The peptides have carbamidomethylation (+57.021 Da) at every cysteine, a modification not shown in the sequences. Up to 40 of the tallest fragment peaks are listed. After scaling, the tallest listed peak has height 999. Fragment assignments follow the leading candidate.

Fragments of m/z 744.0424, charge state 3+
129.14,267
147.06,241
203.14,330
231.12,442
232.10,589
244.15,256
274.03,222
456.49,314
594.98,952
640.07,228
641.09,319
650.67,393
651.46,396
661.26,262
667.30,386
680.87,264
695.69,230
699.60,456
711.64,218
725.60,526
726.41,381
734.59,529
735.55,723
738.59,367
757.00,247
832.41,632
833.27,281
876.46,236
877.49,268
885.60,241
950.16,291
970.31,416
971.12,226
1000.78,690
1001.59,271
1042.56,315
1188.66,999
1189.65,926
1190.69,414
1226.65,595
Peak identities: y(1) +K = 147.06, y(5)++ = 274.03, y(12) = 1188.66, y(12)++ = 594.98, y(13)++ +L = 651.46, y(15)++ +AP = 735.55, y(18)++ +GSR = 885.60, b(8) = 832.41, y(1)-H2O = 129.14, y(18)-H2O++ = 876.46, b(10) or b(21)++ = 1042.56, b(8) M+1 = 833.27, y(12) M+1 = 1189.65
Peptide: EMLSGSRAPLPGQKSSGPSESK
Est. probability: 90%
Other candidates: -
Molecular formula: C92H156N28O34S; Error: -0.3 ppm; Share of listed intensity explained: 39%; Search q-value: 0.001; Source protein: Transcription factor HIVEP2 (HIVEP2, P31629); Taxon: Homo sapiens; Order taken from the database: E1-S4, G5-R7, P11-G17, P18-S21

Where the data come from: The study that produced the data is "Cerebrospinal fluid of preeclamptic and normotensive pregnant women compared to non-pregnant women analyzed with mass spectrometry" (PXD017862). The sample material stems from Homo sapiens. Recorded for this sample: material: cerebrospinal fluid; clinical group: preeclampsia. The digestion used trypsin. The mass spectrometer used for acquisition was Orbitrap Fusion Lumos. Fragments were measured at unit resolution, so match them within 0.5 m/z.